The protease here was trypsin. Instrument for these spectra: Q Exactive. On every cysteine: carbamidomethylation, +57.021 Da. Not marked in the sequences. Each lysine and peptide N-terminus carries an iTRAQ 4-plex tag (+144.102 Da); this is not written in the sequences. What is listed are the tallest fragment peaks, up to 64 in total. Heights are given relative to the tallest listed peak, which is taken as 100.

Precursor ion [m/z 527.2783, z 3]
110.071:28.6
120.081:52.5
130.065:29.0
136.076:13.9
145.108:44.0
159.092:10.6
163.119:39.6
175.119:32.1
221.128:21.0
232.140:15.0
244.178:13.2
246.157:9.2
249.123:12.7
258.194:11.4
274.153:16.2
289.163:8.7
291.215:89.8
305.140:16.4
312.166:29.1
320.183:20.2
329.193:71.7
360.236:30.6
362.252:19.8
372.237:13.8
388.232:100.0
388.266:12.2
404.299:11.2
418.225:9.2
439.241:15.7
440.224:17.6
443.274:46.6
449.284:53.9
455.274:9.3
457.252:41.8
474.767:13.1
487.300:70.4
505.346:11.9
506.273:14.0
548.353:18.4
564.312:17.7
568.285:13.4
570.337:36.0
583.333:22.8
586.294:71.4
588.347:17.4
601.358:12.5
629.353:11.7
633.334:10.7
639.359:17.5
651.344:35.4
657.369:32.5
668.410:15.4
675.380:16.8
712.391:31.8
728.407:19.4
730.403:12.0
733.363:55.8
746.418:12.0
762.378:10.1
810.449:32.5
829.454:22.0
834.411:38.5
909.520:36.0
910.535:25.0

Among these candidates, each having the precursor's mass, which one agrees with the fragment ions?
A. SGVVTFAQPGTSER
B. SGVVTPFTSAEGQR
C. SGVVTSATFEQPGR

Answer C: SGVVTSATFEQPGR. Matches among the b and y ions: 6 for A, 6 for B and 13 for C.

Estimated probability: 99%
Peak annotations: 175.119: y1 | 329.193: y3 | 457.252: y4 | 586.294: y5 | 733.363: y6 | 834.411: y7 | 232.140: b1 | 289.163: b2 | 388.232: b3 | 487.300: b4 | 588.347: b5 | 675.380: b6 | 746.418: b7 | 312.166: y3-NH3 | 439.241: y4-H2O | 440.224: y4-NH3 | 568.285: y5-H2O | 570.337: b5-H2O | 657.369: b6-H2O | 728.407: b7-H2O | 829.454: b8-H2O | 360.236: a3 | 221.128: TF-CO internal | 249.123: TF internal | 120.081: immonium F | 145.108: intact tag